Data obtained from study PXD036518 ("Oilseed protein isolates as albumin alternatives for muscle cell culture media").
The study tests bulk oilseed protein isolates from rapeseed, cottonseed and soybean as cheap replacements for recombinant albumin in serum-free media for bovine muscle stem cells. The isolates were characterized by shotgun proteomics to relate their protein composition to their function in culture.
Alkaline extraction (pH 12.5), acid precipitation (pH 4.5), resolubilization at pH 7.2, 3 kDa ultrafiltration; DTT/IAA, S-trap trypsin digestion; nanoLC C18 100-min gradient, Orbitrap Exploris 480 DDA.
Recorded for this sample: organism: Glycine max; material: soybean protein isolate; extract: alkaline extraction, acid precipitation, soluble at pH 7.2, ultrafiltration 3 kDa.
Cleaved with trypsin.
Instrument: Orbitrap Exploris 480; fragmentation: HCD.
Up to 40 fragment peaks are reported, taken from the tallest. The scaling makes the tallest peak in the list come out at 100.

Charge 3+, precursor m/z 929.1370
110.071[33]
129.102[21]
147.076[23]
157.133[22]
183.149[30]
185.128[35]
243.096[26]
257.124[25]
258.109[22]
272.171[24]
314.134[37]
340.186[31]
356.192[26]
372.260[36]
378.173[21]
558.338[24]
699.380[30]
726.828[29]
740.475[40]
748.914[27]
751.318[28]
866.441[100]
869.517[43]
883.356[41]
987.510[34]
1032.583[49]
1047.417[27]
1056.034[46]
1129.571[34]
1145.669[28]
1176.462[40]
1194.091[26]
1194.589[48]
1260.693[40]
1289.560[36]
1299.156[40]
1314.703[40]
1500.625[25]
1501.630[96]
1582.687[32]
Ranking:
* STPIEFHSFQDVHDLYEGGIKLPR (99%)
Modifications: none | Elemental formula: C127H189N33O38 | Error: +0.7 ppm | Cleavages seen: 13 of 23 | Observed mass: 2784.389 Da | Stretches of unproven order: S1-T2, P3-I4, S8-D11, G18-L22, P23-R24
Marked peaks:
y2: 272.171
y7: 740.475
y8: 869.517
y9: 1032.583
y10: 1145.669
y11: 1260.693
y12++: 699.380
y13++: 748.914
y17++: 987.510
y18++: 1056.034
y19++: 1129.571
y20++: 1194.091
y22++: 1299.156
y22+++: 866.441
PIE internal: 340.186
Imm-H: 110.071
y20++ isotope: 1194.589